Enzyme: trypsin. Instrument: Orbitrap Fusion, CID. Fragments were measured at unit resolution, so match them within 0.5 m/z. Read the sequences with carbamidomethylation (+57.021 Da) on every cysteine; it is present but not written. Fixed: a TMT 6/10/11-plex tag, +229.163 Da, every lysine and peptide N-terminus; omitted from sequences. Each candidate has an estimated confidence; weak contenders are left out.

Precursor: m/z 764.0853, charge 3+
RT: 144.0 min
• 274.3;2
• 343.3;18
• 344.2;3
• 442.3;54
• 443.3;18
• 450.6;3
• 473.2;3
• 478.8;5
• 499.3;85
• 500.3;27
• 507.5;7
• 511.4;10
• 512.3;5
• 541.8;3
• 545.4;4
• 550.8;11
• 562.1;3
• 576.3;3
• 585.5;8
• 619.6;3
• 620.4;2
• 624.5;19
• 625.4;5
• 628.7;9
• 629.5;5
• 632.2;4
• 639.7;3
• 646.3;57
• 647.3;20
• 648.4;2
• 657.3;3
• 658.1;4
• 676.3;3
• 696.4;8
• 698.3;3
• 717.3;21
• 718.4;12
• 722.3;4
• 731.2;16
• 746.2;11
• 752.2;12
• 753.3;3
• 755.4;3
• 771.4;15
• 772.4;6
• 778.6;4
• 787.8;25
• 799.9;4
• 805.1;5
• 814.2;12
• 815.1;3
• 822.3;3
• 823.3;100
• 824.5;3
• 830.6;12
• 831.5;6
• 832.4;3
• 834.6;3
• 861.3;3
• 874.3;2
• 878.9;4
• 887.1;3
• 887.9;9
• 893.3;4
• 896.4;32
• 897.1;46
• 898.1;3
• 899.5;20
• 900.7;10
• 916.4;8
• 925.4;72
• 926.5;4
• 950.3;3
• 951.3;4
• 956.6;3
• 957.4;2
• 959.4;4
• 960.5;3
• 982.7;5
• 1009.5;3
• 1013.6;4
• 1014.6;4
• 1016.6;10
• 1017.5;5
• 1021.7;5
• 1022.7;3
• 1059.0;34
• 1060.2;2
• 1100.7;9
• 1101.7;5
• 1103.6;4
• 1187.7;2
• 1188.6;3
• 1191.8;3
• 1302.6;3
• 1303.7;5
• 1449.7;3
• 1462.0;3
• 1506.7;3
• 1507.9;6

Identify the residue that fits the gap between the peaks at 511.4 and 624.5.
The gap amounts to 113.1; the matching residue is leucine or isoleucine (L/I) at residue mass 113.1.

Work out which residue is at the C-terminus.
R, arginine.

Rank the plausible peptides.
LPALFQGGSSSGELAFGPAVR, probability 99%

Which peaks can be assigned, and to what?
274.3,y2
442.3,y4
499.3,y5
646.3,y6
717.3,y7
830.6,y8
1016.6,y10
1103.6,y11
696.4,y15^2
343.3,b1
511.4,b3
624.5,b4
771.4,b5
899.5,b6
956.6,b7
1013.6,b8
1100.7,b9
1187.7,b10
731.2,b13^2
787.8,b14^2
823.3,b15^2
896.4,b16^2
925.4,b17^2
1059.0,b20^2
585.5,b10-18^2
814.2,b15-18^2
443.3,y4 M+1
500.3,y5 M+1
625.4,b4 M+1
647.3,y6 M+1
718.4,y7 M+1
772.4,b5 M+1
831.5,y8 M+1
900.7,b6 M+1
1017.5,y10 M+1
1101.7,b9 M+1

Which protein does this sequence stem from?
Uncharacterized protein (PAPYR_5637, A0ABQ8UMV8), residues 769 to 789.

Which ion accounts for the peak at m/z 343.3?
The m/z 343.3 peak is b1, meaning the first residue (L), charge 1+.

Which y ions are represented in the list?
y2, y4, y5, y6, y7, y8, y10, y11 and y15.